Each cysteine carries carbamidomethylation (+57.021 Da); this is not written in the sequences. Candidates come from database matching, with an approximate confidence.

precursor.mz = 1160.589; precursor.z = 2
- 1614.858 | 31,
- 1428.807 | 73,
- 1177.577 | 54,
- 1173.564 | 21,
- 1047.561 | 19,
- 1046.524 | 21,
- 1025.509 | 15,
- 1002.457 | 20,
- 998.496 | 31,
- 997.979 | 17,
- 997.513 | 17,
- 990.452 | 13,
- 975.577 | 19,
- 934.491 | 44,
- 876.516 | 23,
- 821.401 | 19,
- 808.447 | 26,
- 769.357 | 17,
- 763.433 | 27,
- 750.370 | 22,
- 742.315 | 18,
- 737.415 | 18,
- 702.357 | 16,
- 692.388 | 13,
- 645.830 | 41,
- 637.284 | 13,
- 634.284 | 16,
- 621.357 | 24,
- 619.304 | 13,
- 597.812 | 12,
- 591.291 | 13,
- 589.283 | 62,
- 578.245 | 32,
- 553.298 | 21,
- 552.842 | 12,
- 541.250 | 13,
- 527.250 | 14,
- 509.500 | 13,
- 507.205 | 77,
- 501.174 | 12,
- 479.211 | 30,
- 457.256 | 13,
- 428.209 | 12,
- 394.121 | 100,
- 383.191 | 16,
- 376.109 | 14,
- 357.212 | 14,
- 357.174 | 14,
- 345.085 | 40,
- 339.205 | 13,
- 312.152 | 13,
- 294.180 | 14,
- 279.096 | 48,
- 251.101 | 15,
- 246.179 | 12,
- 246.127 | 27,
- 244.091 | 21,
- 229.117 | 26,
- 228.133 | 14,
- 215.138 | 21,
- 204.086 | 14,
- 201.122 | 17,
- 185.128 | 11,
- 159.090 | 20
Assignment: S(+27.99)YDIAQDAPDGLAVLAAFVEVK [0.55]; or (+27.99)-SYDIAQDAPDGLAVLAAFVEVK [0.30]
Protein's organism: Homo sapiens
Assignments under the best match:
246.179	y2
251.101	a2
279.096	b2
357.174	internal DGLA
357.212	y3-H2O
376.109	b3-H2O
383.191	internal PDGL
394.121	b3
428.209	internal DIAQ
457.256	y4-NH3
479.211	a4
507.205	b4
553.298	internal PDGLAV
578.245	b5
621.357	y5
692.388	y6
763.433	y7
876.516	y8
975.577	y9
1428.807	y14
1614.858	y16

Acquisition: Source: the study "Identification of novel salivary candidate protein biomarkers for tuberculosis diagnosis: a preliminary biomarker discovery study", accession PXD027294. Sampled organism(s): Homo sapiens. Conditions of this sample: material: saliva. The protease used was trypsin. The instrument was Q Exactive, and the fragmentation method was HCD.